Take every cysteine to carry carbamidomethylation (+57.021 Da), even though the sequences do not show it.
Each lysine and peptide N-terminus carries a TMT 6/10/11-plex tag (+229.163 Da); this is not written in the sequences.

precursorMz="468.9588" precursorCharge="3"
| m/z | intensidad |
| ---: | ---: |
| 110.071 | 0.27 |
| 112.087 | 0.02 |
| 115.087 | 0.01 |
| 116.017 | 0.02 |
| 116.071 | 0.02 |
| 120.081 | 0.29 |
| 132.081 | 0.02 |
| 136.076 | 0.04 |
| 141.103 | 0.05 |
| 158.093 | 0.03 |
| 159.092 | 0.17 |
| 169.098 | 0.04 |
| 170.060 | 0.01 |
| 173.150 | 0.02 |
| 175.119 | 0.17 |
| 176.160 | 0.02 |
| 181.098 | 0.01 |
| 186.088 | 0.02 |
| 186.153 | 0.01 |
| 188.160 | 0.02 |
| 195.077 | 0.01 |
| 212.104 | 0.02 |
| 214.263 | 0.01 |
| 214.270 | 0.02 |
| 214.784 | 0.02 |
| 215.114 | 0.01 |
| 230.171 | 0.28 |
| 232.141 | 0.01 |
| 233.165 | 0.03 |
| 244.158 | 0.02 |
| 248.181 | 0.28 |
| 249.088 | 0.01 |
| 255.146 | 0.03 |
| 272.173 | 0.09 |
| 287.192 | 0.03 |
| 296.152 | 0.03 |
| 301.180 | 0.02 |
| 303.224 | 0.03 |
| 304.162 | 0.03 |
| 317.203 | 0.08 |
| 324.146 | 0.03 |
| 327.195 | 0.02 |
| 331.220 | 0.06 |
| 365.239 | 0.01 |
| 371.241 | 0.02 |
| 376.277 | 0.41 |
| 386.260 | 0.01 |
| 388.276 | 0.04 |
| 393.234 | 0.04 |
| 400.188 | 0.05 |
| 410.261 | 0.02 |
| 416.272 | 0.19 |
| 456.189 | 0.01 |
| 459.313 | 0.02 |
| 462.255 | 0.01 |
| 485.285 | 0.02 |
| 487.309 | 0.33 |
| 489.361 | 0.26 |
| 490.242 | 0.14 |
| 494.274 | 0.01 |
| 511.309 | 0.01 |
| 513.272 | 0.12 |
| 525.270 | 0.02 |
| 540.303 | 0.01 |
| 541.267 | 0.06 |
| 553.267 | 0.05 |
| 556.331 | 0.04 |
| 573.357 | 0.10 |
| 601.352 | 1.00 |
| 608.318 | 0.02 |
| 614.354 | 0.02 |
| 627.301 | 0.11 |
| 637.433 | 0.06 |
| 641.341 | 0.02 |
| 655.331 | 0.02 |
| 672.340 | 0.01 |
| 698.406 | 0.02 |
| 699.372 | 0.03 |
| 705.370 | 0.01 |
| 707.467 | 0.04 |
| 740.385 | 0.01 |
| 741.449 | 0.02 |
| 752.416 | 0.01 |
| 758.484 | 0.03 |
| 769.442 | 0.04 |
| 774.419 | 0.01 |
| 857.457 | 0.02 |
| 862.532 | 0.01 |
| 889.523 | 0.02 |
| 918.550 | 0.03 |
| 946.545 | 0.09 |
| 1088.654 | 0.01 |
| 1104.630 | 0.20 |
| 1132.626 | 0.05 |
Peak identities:
601.352	b4
376.277	y1
487.309	b3
120.081	immonium F
230.171	cleaved tag
489.361	y2
416.272	b2
573.357	a4
317.203	b1
141.103	int(PA-CO)
169.098	int(PA)
769.442	b6
388.276	a2
707.467	y4
158.093	int(AN-CO)
459.313	a3
212.104	int(NP)
186.088	int(AN)
741.449	a6
698.406	b5
752.416	b6-NH3
Top candidate: SVANPAFLK
Conf.: 0.99
Alternative assignments: nothing close
Mods: only the fixed ones
Elemental formula: C60[13C]8H111N13[15N]2O16
Monoisotopic mass: 1403.8542 Da
Precursor error: +0.2 ppm
Intensity explained: 52%
Species: Homo sapiens

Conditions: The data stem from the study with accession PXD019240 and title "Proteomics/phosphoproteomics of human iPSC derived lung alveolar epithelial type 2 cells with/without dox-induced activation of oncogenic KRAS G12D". The sample under study is from Homo sapiens. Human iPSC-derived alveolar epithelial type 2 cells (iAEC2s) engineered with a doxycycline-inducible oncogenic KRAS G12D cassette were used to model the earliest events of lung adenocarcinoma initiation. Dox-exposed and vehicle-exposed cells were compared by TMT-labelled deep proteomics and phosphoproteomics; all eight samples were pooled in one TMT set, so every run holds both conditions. Enzyme: trypsin. Analysis was carried out on Q Exactive HF-X. Where isotope peaks gave a fragment's charge, it was converted to its singly charged m/z.